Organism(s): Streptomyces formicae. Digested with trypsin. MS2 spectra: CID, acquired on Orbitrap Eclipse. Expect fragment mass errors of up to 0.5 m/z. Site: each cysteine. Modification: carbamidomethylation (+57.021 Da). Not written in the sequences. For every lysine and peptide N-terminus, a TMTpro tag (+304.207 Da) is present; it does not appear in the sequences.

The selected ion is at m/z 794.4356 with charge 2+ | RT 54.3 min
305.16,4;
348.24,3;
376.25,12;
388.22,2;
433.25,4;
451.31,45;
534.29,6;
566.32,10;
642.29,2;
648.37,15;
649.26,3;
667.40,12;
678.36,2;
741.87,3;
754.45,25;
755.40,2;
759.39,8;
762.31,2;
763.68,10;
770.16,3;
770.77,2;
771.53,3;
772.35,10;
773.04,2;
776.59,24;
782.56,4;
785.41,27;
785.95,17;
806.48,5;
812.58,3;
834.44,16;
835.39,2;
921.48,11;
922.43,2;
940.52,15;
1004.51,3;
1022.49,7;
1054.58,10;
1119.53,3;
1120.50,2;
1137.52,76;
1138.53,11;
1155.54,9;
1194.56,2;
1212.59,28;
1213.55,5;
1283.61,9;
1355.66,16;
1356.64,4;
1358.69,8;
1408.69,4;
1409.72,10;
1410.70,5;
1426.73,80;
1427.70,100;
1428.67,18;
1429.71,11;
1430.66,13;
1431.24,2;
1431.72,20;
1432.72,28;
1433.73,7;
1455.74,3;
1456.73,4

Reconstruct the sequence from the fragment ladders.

Neutral mass 1586.857 Da (precursor m/z 794.4356, 2+).

From a start of water plus a proton (19.018), the y ions read from the C-terminal end:
y1 451.31: +432.29 = K(+304.21)
y2 566.32: +115.01 = D
y3 667.40: +101.08 = T
y4 754.45: +87.05 = S
y5 940.52: +186.07 = W
y6 1054.58: +114.06 = N
y7 1155.54: +100.96 = T
y8 1212.59: +57.05 = G
MH+ - last y ion: 375.27 = A with the terminal +304.21

b series, read from the N-terminus, beginning at a proton (1.007):
b1 376.25: +375.24 = A with the terminal +304.21
b2 433.25: +57.00 = G
b3 534.29: +101.04 = T
b4 648.37: +114.08 = N
b5 834.44: +186.07 = W
b6 921.48: +87.04 = S
b7 1022.49: +101.01 = T
b8 1137.52: +115.03 = D
Beyond the last b ion, up to the whole peptide (MH+, less water): 432.33 = K(+304.21)

The match is AGTNWSTDK (calculated mass 1586.855 Da).

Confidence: 0.99
Fragment ions: 348.24 [a1+] | 376.25 [b1+] | 433.25 [b2+] | 451.31 [y1+] | 534.29 [b3+] | 566.32 [y2+] | 648.37 [b4+] | 649.26 [b4+ M+1] | 667.40 [y3+] | 754.45 [y4+] | 755.40 [y4+ M+1] | 785.41 [precursor-H2O++] | 806.48 [a5+] | 834.44 [b5+] | 835.39 [b5+ M+1] | 921.48 [b6+] | 940.52 [y5+] | 1004.51 [b7-H2O+] | 1022.49 [b7+] | 1054.58 [y6+] | 1119.53 [b8-H2O+] | 1137.52 [b8+] | 1155.54 [y7+] | 1194.56 [y8-H2O+] | 1212.59 [y8+] | 1213.55 [y8+ M+1]